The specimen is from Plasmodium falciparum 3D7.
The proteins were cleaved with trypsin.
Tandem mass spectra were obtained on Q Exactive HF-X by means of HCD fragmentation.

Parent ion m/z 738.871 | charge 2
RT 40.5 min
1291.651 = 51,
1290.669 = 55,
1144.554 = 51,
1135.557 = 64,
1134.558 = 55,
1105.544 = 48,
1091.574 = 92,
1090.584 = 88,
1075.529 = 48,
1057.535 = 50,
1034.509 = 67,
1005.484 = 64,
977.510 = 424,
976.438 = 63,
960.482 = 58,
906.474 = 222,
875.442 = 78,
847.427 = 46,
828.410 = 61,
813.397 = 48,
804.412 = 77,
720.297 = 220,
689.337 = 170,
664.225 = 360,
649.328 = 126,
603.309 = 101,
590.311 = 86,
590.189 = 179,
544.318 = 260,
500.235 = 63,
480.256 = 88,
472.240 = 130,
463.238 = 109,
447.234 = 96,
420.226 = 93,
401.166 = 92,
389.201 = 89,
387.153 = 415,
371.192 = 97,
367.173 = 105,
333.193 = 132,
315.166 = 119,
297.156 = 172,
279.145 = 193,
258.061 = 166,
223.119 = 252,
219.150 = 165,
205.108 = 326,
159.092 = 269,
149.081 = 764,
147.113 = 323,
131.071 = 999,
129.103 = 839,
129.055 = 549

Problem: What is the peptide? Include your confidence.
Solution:
#1 VGDDIAKETQSWK	99%

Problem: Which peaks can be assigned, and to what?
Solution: a2 = 129.103 | y1 = 147.113 | Imm-W = 159.092 | y2 = 333.193 | b4 = 387.153 | int(GDDI) = 401.166 | y3 = 420.226 | a5 = 472.240 | y8-H2O^2 = 480.256 | b5 = 500.235 | y10^2 = 603.309 | y5 = 649.328 | y12^2 = 689.337 | b8 = 828.410 | y7 = 906.474 | y8-NH3 = 960.482 | y8 = 977.510 | b10 = 1057.535 | y9 = 1090.584 | b11 = 1144.554

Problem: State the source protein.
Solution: 60S ribosomal protein L12, putative (PF3D7_0517000, Q8I3T8), residues 42 to 54.